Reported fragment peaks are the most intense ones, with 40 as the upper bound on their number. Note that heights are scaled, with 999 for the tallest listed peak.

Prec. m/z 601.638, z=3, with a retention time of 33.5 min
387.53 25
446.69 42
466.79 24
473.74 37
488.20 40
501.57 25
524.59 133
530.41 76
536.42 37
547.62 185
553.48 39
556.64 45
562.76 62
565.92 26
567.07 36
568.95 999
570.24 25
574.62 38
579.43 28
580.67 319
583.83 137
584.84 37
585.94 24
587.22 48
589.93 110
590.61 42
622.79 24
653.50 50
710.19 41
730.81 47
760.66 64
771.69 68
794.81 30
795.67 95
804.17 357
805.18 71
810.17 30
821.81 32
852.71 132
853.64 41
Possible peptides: {"VPSTLM(+15.99)QFLM(+15.99)HNQPK": "90%"}
Molecular formula: C79H127N21O23S2; Calculated mass: 1801.8855 Da; Intensity explained: 41%; Bond coverage: 3 of 14; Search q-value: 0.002; Source protein: fructose-bisphosphatase (Tb09.211.0540, Q38EA4); Location: 7-21
What each peak is: 653.50: y10²⁺, 804.17: y13²⁺, 852.71: y14²⁺, 568.95: y14³⁺

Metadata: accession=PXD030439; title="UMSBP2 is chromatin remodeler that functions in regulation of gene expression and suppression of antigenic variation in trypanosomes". The sample is from Trypanosoma brucei. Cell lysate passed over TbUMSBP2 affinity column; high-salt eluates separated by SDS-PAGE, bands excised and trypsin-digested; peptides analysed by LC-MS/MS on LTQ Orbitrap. Sample conditions: material: cell lysate; treatment: affinity pull-down with TbUMSBP2 bait; extract: high-salt eluate, SDS-PAGE gel band, tryptic digest. Protease for the digest: trypsin. The instrument in this experiment was LTQ Orbitrap; ions were fragmented by CID. Fragment m/z values are accurate only to about 0.5.